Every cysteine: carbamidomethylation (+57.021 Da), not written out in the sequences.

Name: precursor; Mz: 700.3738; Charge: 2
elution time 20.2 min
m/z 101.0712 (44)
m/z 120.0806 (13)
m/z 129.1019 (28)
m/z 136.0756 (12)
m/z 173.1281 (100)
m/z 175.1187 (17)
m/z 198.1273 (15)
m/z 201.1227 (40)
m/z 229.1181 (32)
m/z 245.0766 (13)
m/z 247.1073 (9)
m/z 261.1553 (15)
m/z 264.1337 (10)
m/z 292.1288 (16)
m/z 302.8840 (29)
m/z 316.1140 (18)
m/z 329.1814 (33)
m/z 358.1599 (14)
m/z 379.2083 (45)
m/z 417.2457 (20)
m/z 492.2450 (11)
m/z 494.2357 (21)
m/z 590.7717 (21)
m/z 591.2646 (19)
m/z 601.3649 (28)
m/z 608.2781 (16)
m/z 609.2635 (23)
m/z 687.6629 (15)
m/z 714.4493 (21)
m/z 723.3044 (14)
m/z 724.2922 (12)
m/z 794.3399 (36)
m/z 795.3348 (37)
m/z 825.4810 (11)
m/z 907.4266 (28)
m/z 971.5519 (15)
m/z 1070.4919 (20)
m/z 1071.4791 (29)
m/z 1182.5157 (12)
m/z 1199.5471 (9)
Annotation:
  261.1553 y3 +GGK
  417.2457 y4 +K[Formyl]
  601.3649 y6 +AL
  714.4493 y7 +L
  971.5519 y9 +EQ
  229.1181 b2 +LD
  358.1599 b3 +E
  129.1019 y1-H2O
  825.4810 y8-NH3
  201.1227 a2
  316.1140 int DEA
  101.0712 Imm-Q
Potential peptides:
1. LDEAEQLALK[Formyl]GGK 45%
2. LDEAEQIALK[Formyl]GGK 45%
The sequence fits with Ile and with Leu.

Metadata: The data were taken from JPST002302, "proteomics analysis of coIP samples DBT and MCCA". Organism: Mus musculus. Conditions of this sample: treatment: IgG control pull-down. The protein sample was treated with trypsin for digestion. These are HCD spectra acquired on Q Exactive.